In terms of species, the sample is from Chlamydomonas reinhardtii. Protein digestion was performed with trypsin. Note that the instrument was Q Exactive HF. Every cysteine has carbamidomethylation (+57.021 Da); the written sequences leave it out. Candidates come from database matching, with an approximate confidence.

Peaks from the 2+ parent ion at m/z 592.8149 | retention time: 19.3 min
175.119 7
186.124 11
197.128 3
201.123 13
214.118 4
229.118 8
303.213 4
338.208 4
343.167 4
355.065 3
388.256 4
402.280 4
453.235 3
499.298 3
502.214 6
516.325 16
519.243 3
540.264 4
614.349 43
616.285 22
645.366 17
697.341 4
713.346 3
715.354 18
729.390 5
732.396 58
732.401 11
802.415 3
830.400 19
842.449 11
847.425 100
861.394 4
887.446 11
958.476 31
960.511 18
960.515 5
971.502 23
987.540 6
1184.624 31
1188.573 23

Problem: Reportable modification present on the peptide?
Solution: Yes, this peptide has cyclisation to pyroglutamate on the N-terminus.

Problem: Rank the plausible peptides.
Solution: [-17.0265]-QLLDSENVKR (99%)

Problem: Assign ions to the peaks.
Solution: y7 (847.425), precursor (1184.624), y7-NH3 (830.400), y8 (960.511), y5 (645.366), y4 (516.325), y6 (732.401), y1 (175.119), b3 (338.208), y2 (303.213), b5 (540.264), y3 (402.280), b4 (453.235), y4-NH3 (499.298), a2 (197.128)

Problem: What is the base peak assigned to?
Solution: What appears at m/z 847.425 is y7, namely the last 7 residues (DSENVKR), charge 1+.

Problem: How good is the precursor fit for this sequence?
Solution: Compared with the calculated m/z (592.8171), the error amounts to -3.8 ppm.